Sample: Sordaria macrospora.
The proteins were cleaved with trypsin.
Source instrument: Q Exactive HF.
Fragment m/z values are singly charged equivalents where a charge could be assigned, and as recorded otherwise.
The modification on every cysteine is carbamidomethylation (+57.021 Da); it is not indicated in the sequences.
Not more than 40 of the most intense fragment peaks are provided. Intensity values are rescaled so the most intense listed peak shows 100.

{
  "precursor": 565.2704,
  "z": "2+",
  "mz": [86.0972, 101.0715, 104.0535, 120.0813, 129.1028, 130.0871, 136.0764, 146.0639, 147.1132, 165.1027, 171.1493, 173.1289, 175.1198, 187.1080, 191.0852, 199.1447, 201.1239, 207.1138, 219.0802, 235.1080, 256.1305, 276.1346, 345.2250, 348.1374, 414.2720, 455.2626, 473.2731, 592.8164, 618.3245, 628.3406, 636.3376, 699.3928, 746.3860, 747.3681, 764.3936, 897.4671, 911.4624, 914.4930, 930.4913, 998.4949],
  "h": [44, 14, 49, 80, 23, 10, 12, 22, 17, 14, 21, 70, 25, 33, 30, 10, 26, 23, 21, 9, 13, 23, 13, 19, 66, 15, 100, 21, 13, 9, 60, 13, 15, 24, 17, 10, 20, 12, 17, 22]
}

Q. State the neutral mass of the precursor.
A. The expression (m/z − 1.00728) × 2 evaluates to 1128.526 Da.

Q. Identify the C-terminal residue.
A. The residue is lysine (K).

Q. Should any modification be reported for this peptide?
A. No, nothing to report.

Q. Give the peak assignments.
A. 147.1132 y1, 473.2731 y5, 636.3376 y6, 764.3936 y7, 911.4624 y8, 998.4949 y9, 219.0802 b2, 129.1028 y1-H2O, 130.0871 y1-NH3, 201.1239 y2-NH3, 455.2626 y5-H2O, 618.3245 y6-H2O, 746.3860 y7-H2O, 747.3681 y7-NH3, 348.1374 b3-H2O, 191.0852 a2, 207.1138 internal SF-CO, 235.1080 internal SF, 256.1305 internal PGT, 276.1346 internal FQ, 101.0715 imm(Q), 104.0535 imm(M), 120.0813 imm(F), 136.0764 imm(Y)

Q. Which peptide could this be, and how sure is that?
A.
1) MSFQYPGTAK, 0.99